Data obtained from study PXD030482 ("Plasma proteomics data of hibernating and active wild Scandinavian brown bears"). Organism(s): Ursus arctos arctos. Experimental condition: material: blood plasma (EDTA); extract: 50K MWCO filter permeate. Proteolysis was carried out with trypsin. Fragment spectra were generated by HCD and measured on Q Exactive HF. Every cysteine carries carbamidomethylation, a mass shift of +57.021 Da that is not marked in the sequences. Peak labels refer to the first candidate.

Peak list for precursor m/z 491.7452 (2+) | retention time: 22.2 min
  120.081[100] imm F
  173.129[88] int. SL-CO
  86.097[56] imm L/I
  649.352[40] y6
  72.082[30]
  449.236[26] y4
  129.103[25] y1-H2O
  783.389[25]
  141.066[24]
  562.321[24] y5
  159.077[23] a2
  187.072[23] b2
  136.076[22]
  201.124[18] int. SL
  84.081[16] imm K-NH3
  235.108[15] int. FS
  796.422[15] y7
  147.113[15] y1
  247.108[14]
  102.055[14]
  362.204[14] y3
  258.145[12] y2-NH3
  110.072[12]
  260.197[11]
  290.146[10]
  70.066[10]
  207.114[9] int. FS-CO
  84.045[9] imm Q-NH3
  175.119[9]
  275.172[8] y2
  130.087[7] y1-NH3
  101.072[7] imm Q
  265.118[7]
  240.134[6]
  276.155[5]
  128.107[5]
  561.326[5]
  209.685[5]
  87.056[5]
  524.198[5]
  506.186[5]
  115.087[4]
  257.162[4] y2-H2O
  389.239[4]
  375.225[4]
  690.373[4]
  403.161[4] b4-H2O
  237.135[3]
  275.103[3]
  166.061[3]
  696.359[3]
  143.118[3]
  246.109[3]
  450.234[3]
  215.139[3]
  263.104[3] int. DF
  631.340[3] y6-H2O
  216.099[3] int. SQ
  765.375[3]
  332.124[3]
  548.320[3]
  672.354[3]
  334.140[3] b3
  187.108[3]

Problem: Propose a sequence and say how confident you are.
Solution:
#1 ADFSLSSQK (secure, 99%)

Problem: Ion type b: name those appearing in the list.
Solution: b2 and b3.

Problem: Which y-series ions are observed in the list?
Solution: y1, y2, y3, y4, y5, y6 and y7.